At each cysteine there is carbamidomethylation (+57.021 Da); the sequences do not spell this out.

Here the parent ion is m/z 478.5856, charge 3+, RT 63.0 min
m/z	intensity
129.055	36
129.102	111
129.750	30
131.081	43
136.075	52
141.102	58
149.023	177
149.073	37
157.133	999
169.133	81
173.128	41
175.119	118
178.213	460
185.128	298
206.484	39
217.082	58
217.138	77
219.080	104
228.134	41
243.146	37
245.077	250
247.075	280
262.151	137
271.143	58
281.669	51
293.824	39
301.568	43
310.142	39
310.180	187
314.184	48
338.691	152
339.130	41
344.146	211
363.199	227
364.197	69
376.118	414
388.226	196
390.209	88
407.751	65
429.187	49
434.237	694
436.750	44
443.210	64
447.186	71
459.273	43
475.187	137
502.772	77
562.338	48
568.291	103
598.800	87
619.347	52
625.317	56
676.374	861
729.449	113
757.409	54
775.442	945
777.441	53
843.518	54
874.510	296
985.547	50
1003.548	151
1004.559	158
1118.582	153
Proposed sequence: ALMDEVVK[GG]ATSR (confidence 0.99)
Chemical formula: C59H104N18O21S | Calculated monoisotopic mass: 1432.7344 Da | Matched intensity: 71% | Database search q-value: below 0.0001 | Order not fixed by the main ion series: A1-L2
Annotated peaks: 157.133 a2; 175.119 y1; 185.128 b2; 217.082 DE-CO internal; 219.080 MD-CO internal; 245.077 DE internal; 247.075 MD internal; 262.151 y2; 314.184 K[GG]A internal; 338.691 y5^2; 344.146 DEV internal; 363.199 y3; 376.118 MDE internal; 388.226 y6^2; 434.237 y4; 475.187 MDEV internal; 625.317 y10^2; 676.374 y5; 775.442 y6; 874.510 y7; 985.547 y8-H2O; 1003.548 y8; 1004.559 y8 13C; 1118.582 y9

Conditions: In terms of species, the sample is from Homo sapiens. Proteins were subjected to digestion with trypsin. Fragmentation: HCD; instrument: Orbitrap Fusion Lumos.